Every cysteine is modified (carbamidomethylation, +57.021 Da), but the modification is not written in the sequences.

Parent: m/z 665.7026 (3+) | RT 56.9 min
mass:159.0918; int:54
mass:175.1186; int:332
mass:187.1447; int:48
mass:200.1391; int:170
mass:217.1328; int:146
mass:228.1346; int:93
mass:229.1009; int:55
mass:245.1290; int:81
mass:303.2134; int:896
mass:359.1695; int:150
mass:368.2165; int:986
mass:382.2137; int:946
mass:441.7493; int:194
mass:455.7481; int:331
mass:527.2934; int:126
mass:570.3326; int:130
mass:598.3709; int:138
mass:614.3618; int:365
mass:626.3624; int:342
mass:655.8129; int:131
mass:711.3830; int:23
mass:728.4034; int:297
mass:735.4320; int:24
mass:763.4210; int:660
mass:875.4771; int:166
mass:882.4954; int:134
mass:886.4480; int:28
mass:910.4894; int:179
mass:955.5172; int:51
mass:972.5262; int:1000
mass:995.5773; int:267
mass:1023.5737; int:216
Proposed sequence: AGIREVHFLPFNPVDKR (very strong, 99%)
Formula: C92H143N27O23; Calculated mass: 1994.0850 Da; Precursor error: +0.5 ppm; Explained intensity: 78%; Bonds covered: 10 of 16; Order not fixed by the main ion series: A1-E5, P13-D15
Fragment annotation: 972.5262 = y8, 382.2137 = b7 2+, 303.2134 = y2, 763.4210 = b7, 614.3618 = y5, 626.3624 = b6, 175.1186 = y1, 455.7481 = b8 2+, 728.4034 = y6, 995.5773 = a9, 1023.5737 = b9, 910.4894 = b8, 875.4771 = y7, 359.1695 = internal-PFN, 217.1328 = internal-PF-CO, 598.3709 = a6, 882.4954 = a8, 527.2934 = b5, 245.1290 = internal-PF, 711.3830 = y6-NH3

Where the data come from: The sample is from Arabidopsis thaliana. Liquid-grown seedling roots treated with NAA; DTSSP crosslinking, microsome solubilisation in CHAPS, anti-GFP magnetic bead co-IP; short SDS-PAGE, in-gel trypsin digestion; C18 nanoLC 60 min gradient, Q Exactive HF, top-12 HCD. For digestion, trypsin was used.